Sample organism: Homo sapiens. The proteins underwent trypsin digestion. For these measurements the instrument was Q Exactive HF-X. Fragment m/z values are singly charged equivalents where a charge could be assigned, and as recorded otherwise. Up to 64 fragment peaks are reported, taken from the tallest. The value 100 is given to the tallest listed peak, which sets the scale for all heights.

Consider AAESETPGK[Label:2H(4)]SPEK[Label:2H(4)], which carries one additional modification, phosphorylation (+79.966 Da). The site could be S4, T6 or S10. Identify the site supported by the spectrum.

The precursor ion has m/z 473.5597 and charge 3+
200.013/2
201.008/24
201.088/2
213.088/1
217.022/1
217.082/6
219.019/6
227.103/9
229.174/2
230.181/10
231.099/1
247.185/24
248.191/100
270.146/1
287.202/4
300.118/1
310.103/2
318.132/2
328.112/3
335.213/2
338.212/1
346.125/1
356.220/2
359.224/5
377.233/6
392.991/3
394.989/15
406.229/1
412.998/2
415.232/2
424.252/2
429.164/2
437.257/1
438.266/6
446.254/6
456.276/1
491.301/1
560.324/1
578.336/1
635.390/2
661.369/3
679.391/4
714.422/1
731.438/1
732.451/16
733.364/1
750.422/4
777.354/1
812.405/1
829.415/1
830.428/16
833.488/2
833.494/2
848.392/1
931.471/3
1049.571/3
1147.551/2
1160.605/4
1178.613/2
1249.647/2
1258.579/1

site: S10 | peptide: AAESETPGK[Label:2H(4)]S[Phospho]PEK[Label:2H(4)]. Modification at S10 explains y6 at 733.364 and y7 at 830.428; modification at T6 does not. On the basis of y6 at 733.364, y7 at 830.428 and y8 at 931.471, the site that fits is S10, not S4.

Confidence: probable, 95%
Fragment annotation:
mz,ion
377.233,y3
733.364,y6
830.428,y7
931.471,y8
1147.551,y10
359.224,y3-H2O
446.254,y4-H3PO4
635.390,y6-H3PO4
732.451,y7-H3PO4
812.405,y7-H2O
833.494,y8-H3PO4
1049.571,y10-H3PO4
1178.613,y11-H3PO4
1258.579,y11-H2O
1249.647,y12-H3PO4
287.202,int PGK[Label:2H(4)]
300.118,int SET-H2O
318.132,int SET
328.112,int ESE-H2O
346.125,int ESE